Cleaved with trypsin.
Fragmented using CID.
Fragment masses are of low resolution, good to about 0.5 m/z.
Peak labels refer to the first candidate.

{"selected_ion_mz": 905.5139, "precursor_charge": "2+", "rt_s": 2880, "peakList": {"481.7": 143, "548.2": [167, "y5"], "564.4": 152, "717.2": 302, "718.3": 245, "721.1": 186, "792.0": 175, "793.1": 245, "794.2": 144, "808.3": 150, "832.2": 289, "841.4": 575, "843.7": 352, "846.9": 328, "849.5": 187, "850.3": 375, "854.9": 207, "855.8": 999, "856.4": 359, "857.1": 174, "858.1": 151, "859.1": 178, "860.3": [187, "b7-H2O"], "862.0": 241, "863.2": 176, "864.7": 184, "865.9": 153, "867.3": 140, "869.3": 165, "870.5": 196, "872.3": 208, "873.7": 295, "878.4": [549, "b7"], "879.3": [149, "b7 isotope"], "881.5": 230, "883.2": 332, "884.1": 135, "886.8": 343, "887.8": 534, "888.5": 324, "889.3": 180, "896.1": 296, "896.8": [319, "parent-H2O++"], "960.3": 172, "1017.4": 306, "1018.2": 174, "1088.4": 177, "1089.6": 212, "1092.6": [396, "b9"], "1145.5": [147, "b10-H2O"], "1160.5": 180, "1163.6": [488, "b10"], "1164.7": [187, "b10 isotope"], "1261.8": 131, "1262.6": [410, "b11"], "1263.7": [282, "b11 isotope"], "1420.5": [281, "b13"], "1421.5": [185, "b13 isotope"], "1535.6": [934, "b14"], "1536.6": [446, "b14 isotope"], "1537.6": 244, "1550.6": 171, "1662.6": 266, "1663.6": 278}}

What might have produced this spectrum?
RVIQYFATIAVTGDKK
P(correct): 99%

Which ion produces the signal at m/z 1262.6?
m/z 1262.6 is b11: the first 11 residues (RVIQYFATIAV), charge 1+.

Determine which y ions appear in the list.
y5.

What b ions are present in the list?
b7, b9, b10, b11, b13 and b14.